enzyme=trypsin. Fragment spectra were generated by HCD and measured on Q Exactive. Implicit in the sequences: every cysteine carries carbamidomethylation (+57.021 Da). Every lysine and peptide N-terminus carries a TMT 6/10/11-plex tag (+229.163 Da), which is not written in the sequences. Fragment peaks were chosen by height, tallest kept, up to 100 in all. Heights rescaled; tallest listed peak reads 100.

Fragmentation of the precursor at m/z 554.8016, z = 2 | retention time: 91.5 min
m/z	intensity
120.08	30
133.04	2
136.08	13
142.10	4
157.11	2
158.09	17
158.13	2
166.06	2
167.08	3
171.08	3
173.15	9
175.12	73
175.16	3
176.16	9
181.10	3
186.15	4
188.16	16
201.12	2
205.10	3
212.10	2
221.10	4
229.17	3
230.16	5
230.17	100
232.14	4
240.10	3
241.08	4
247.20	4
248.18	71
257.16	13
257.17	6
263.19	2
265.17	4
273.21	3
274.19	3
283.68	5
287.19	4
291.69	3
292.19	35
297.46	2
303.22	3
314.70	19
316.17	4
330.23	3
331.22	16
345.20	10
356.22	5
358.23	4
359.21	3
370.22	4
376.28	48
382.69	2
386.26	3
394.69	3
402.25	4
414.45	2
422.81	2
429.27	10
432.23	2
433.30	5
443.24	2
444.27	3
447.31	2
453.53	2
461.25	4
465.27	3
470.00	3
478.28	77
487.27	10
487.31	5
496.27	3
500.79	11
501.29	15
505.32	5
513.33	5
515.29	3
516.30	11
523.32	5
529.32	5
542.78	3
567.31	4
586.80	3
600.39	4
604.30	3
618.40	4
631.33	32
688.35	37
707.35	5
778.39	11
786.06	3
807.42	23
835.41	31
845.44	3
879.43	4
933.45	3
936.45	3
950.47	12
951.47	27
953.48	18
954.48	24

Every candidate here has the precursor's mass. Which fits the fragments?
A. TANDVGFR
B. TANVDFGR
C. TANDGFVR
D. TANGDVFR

Candidate C, TANDGFVR. The b and y ions that match come to 8 for A, 7 for B, 11 for C and 7 for D.

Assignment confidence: 0.99
Marked peaks: 175.12 = y(1) | 274.19 = y(2) | 478.28 = y(4) | 707.35 = y(6) | 778.39 = y(7) | 331.22 = b(1) | 402.25 = b(2) | 516.30 = b(3) | 631.33 = b(4) | 688.35 = b(5) | 835.41 = b(6) | 157.11 = y(1)-H2O | 158.09 = y(1)-NH3 | 257.16 = y(2)-NH3 | 461.25 = y(4)-NH3 | 303.22 = a(1) | 807.42 = a(6) | 120.08 = imm F | 230.17 = intact tag